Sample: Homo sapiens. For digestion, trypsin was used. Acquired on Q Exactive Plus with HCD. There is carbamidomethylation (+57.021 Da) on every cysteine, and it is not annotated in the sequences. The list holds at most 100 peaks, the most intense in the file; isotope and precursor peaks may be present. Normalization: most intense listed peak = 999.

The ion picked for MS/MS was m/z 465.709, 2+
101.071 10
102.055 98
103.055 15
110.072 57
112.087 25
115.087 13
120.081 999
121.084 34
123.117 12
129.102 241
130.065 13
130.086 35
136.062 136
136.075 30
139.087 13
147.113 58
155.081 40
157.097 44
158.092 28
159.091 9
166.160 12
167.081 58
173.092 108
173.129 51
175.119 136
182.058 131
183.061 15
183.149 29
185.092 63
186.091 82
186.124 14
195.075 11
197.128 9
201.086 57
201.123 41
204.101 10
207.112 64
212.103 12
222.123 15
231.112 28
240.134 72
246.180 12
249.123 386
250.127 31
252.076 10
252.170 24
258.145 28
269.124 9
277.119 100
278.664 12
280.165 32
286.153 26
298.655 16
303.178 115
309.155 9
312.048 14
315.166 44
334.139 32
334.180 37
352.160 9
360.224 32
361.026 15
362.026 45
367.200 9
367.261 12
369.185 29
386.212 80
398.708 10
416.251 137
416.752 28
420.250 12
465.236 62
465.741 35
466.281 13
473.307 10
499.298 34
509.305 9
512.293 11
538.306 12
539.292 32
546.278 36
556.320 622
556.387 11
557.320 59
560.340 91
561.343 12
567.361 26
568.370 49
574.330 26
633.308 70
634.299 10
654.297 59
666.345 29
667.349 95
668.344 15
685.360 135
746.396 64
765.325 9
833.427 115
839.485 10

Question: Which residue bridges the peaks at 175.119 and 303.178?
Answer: A residue mass of 128.059, that of glutamine (Q), matches the observed gap of 128.059.

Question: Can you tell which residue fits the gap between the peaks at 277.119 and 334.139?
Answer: The peaks are 57.020 apart, matching glycine (G) with residue mass 57.021.

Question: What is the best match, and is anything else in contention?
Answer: FEGLT[Phospho]QR
Assignment confidence: 99%

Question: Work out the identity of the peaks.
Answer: immonium F at 120.081; y5-H3PO4 at 556.320; a2 at 249.123; y1 at 175.119; y6-H3PO4 at 685.360; y2 at 303.178; b2 at 277.119; immonium E at 102.055; y3-H3PO4 at 386.212; y5 at 654.297; y5-H3PO4+i at 557.320; immonium F+i at 121.084; y4-H3PO4 at 499.298; b3 at 334.139; a2+i at 250.127; y1-NH3 at 158.092; y2-NH3 at 286.153; immonium R-NH3 at 112.087; y5-H3PO4²⁺ at 278.664; immonium Q at 101.071; y6-H2O at 765.325

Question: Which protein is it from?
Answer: Serine/threonine-protein kinase 38-like (STK38L, Q9Y2H1), residues 446 to 452.

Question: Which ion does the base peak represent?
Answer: The ion at m/z 120.081 is immonium F, corresponding to the immonium ion of phenylalanine.

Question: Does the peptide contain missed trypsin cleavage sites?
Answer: Count: 0.

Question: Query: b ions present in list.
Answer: b2 and b3.